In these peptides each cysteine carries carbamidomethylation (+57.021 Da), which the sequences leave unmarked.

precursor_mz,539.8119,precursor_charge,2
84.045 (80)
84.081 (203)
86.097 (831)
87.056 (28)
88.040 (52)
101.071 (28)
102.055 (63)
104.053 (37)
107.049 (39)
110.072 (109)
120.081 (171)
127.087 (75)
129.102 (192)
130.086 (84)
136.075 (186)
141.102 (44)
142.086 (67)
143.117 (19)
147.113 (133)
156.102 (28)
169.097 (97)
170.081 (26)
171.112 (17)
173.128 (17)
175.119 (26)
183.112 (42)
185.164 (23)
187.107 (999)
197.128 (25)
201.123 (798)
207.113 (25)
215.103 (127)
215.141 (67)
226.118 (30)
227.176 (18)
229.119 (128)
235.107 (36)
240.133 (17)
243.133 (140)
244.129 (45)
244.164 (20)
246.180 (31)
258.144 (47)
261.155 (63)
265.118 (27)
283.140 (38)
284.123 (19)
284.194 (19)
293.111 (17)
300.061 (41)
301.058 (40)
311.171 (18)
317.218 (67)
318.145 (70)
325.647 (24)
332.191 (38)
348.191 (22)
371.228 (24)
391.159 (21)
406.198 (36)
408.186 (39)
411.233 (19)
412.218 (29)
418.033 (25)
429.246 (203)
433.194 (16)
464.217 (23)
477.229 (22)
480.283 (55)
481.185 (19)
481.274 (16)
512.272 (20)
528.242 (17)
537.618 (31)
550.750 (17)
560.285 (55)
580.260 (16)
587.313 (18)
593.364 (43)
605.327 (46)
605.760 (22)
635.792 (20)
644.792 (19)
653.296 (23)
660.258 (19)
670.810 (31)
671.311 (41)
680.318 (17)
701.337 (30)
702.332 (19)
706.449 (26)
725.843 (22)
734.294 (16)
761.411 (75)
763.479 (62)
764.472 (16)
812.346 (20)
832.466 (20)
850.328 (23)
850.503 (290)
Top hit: DISGLLYAVK
ID confidence: firm, 99%
Mods: none; Chemical formula: C50H83N11O15; Calculated mass: 1077.6070 Da; Error: +2.1 ppm; Bonds covered: 8 of 9; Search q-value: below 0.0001; Source protein: Endonuclease MutS2 (mutS2, A0ABM5LZK9); Taxon: Bacillus atrophaeus; Stretches of unproven order: D1-I2
Fragment assignments: Imm-K-NH3 at 84.081 | Imm-L/I at 86.097 | a1 at 88.040 | y1-H2O at 129.102 | y1-NH3 at 130.086 | Imm-Y at 136.075 | y1 at 147.113 | a2 at 201.123 | b2 at 229.119 | internal ISG-H2O at 240.133 | y2 at 246.180 | internal ISG at 258.144 | y3 at 317.218 | internal LYA at 348.191 | internal ISGL at 371.228 | y4 at 480.283 | y5 at 593.364 | y6 at 706.449 | y7 at 763.479 | y8 at 850.503

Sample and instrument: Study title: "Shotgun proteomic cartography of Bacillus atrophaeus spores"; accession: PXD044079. Source organism: Bacillus atrophaeus ATCC 9372. Conditions of this sample: strain: ATCC 9372; material: spores; extract: SDS-PAGE single band, trypsin digest. Proteins were cut into peptides with trypsin. Instrument = Q Exactive HF.